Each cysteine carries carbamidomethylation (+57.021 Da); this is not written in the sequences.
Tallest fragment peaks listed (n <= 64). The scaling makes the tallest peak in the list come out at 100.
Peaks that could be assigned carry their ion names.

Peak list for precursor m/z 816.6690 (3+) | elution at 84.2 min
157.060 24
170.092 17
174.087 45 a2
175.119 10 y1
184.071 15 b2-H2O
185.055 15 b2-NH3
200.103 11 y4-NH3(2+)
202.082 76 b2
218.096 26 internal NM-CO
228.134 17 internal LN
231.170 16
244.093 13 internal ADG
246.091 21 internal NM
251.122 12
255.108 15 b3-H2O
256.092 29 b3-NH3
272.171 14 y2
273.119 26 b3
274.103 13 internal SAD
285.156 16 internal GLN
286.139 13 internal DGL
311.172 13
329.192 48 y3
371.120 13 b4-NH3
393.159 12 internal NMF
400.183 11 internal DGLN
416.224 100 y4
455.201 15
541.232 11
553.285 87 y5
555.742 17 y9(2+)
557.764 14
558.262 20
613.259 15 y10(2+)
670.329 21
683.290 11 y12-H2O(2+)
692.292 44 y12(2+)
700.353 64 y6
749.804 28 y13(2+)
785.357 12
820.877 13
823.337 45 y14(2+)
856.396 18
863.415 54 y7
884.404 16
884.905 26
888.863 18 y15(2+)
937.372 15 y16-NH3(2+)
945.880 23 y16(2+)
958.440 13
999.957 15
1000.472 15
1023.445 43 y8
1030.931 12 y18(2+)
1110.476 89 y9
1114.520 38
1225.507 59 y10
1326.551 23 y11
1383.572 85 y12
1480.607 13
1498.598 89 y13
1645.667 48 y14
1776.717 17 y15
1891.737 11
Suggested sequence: NSADGLNMFDGTDSCYFHSGPR (very strong)
Modified residues: only the fixed ones | Theoretical neutral mass: 2446.9907 Da | Explained intensity: 80% | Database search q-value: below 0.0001 | Protein match: 1,4-alpha-glucan-branching enzyme (GBE1, Q04446) | Measured neutral mass: 2446.985 Da | Order not shown by the fragments: N1-S2, G5-L6

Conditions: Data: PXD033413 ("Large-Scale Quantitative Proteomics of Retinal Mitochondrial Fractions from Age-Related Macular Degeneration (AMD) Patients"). The sample was sourced from Homo sapiens. Recorded for this sample: material: retinal pigment epithelium, organelle-enriched fraction; clinical group: no AMD (Minnesota Grading System stage 1). Digested with trypsin. Recorded on Orbitrap Fusion Lumos.